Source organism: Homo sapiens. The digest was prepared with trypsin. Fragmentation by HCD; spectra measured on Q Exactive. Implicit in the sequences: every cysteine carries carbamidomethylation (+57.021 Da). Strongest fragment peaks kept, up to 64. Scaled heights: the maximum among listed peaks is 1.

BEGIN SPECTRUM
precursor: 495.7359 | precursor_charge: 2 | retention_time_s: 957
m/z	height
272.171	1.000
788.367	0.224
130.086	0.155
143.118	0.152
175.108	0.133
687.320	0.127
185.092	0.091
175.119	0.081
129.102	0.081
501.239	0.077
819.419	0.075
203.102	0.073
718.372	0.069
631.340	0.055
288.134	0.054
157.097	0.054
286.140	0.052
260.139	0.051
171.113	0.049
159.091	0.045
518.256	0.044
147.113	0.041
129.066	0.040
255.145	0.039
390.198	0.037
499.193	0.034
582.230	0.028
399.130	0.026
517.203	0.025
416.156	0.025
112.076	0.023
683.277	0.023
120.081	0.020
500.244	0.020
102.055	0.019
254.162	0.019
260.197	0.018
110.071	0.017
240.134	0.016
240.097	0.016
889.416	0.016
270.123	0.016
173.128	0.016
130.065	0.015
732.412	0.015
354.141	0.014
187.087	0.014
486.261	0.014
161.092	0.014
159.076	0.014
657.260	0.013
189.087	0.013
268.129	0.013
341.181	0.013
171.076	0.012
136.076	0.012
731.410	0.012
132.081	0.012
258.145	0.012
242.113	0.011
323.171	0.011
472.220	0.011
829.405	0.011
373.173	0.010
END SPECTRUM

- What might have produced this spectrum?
  TTTWNDPR
Chance of being right: 0.99

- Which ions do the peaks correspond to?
  imm(W)	159.091
a2	175.108
y1	175.119
b2-H2O	185.092
b2	203.102
y2-H2O	254.162
y2-NH3	255.145
int TW-CO	260.139
int TW-H2O	270.123
y2	272.171
b3-H2O	286.140
int TW	288.134
int WND	416.156
b4-H2O	472.220
y4	501.239
int TWND	517.203
y5	687.320
y6	788.367
y7	889.416

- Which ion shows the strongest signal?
  Ion: y2. m/z: 272.171. Corresponds to the last 2 residues (PR), charge 1+.